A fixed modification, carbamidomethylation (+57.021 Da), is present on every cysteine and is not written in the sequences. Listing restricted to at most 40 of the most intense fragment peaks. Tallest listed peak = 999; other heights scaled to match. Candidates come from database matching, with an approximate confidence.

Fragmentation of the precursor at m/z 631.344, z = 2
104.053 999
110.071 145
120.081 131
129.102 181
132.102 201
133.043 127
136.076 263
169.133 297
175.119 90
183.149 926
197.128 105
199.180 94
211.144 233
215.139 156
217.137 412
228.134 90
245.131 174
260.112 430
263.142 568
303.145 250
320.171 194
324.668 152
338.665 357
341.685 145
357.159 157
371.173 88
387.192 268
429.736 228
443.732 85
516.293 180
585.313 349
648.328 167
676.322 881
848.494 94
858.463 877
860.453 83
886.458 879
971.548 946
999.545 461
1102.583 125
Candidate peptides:
1. YRPVCPIIMI (99%)
Mods: only the fixed ones; Intensity explained: 77%; Backbone bonds with an ion: 7 of 9; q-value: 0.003; Source protein: Pyruvate kinase (ace-8, Q7RVA8); Organism: Neurospora crassa; Measured neutral mass: 1260.673 Da; Cleavage: one end was not made by the enzyme; Residues whose order the peaks leave open: Y1-R2, P3-V4
Assigned peaks: 104.053 immonium M, 132.102 y1, 133.043 immonium C(cam), 136.076 immonium Y, 169.133 int. PV-CO, 183.149 int. PI-CO, 197.128 int. PV, 211.144 int. PI, 245.131 y2-H2O, 263.142 y2, 303.145 b2-NH3, 320.171 b2, 338.665 b5^2, 357.159 int. PVC, 371.173 int. CPI, 387.192 b6^2, 443.732 b7^2, 516.293 b4, 648.328 a5, 676.322 b5, 858.463 a7, 886.458 b7, 971.548 a8, 999.545 b8

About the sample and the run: The analysed material came from Neurospora crassa. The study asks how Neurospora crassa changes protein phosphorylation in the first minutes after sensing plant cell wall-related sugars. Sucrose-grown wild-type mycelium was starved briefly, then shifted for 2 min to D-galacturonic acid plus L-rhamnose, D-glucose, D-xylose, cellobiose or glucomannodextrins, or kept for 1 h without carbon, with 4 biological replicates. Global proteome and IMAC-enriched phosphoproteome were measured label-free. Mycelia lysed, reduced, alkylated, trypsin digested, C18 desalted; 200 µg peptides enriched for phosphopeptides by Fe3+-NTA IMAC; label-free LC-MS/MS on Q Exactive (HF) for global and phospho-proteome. Conditions of this sample: strain: FGSC 2489; genotype: wild type; medium: Vogel's salts, pre-grown on 2% sucrose; treatment: glucomannodextrins; dose: 2 mM; time: 2 minute. The proteins underwent trypsin digestion.